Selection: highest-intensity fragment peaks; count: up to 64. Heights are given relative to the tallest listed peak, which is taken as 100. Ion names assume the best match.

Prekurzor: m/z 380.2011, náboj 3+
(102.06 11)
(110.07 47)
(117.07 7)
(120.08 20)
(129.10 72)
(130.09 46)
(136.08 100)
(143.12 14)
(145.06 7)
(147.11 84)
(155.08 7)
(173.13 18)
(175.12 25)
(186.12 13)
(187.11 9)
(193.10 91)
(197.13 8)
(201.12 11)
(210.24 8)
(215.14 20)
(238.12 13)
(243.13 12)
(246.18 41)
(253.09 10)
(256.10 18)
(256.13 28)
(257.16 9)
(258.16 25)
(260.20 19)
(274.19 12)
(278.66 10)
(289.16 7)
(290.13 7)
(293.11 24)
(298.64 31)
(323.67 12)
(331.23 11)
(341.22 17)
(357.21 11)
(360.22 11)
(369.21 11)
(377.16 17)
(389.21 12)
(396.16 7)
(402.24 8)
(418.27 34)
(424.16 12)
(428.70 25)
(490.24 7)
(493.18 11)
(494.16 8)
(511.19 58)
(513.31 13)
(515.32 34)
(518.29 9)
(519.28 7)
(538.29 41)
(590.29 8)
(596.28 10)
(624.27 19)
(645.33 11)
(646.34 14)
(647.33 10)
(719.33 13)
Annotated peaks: 147.11 y1; 129.10 y1-H2O; 511.19 b5; 110.07 immonium H; 130.09 y1-NH3; 515.32 y5; 418.27 y4; 256.13 int(PSA); 258.16 y5++; 624.27 b6; 260.20 y2; 256.10 b5++; 238.12 int(PSA-H2O); 424.16 int(GNHD); 201.12 y4-NH3++; 493.18 b5-H2O; 331.23 y3; 369.21 int(LPSA); 596.28 a6; 494.16 b5-NH3; 396.16 b4; 145.06 b2; 117.07 a2
Top candidate: SGNHDLPSAIK (prob. 99%)
Mods: none
Intensity explained: 44%
Bond coverage: 8 of 10
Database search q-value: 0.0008
From protein: 50 kDa hatching enzyme-like (LOC116289245, A0A6P8H6G9)
Location: 38-48
Measured neutral mass: 1137.581 Da
Residues whose order the peaks leave open: S1-G2, N3-H4

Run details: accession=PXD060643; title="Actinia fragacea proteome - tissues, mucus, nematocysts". Derived from Actinia fragacea. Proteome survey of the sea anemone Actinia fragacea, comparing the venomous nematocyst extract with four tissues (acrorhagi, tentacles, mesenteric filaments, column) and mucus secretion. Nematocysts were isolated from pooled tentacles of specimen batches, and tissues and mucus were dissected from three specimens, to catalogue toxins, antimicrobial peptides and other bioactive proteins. Sample details: extract: SDT buffer protein extract, trypsin digest. Digest: trypsin. Instrument: Q Exactive HF; fragmentation: HCD.